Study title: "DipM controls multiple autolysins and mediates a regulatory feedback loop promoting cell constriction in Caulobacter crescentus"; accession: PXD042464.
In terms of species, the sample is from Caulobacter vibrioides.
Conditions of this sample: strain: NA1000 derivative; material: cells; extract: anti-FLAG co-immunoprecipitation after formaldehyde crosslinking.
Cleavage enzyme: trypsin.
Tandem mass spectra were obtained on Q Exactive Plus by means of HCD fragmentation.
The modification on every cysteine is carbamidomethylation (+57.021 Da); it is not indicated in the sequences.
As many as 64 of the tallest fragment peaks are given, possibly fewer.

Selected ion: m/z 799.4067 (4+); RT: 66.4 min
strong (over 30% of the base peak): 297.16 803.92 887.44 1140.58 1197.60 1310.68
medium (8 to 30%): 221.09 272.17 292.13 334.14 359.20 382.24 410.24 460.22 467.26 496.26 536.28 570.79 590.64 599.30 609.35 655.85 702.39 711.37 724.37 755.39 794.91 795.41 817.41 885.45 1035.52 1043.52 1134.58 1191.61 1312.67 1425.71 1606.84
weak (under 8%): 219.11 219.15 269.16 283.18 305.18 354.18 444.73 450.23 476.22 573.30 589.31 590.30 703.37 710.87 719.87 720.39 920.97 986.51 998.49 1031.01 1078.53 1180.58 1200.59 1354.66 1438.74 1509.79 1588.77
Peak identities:
272.17 → y2 +PR
359.20 → y3 +S
496.26 → y4 +H
609.35 → y5 +I
305.18 → y5++
724.37 → y6 +D
887.44 → y7 +Y
986.51 → y8 +V
1043.52 → y9 +G
1140.58 → y10 +P
570.79 → y10++
1197.60 → y11 +G
599.30 → y11++
1310.68 → y12 +I
655.85 → y12++
1438.74 → y13 +Q
719.87 → y13++
1509.79 → y14 +A
755.39 → y14++
1606.84 → y15 +P
803.92 → y15++
536.28 → y15+++
885.45 → y16++ +Y
590.64 → y16+++
920.97 → y17++ +A
1031.01 → y19++ +GY
476.22 → b4
702.39 → b6 +LL
817.41 → b7 +D
444.73 → b8++ +A
1035.52 → b9 +F
1134.58 → b10 +V
1191.61 → b11 +G
1354.66 → b12 +Y
1425.71 → b13 +A
1588.77 → b14 +Y
354.18 → y6-NH3++
1180.58 → y11-NH3
590.30 → y11-H2O++
710.87 → y13-H2O++
711.37 → y13-NH3++
795.41 → y15-NH3++
219.11 → internal AF
221.09 → internal GY
292.13 → internal GYA
297.16 → internal PAQ
334.14 → internal DAF
410.24 → internal PAQI
460.22 → internal YPAQ
467.26 → internal PAQIG
Best candidate: SKMELLDAFVGYAYPAQIGPGVYDIHSPR
Certainty: 0.99
PTMs: none
Calculated mass: 3193.5907 Da
Error: +2.2 ppm
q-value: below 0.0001
Taxon: Caulobacter vibrioides
Measured neutral mass: 3193.598 Da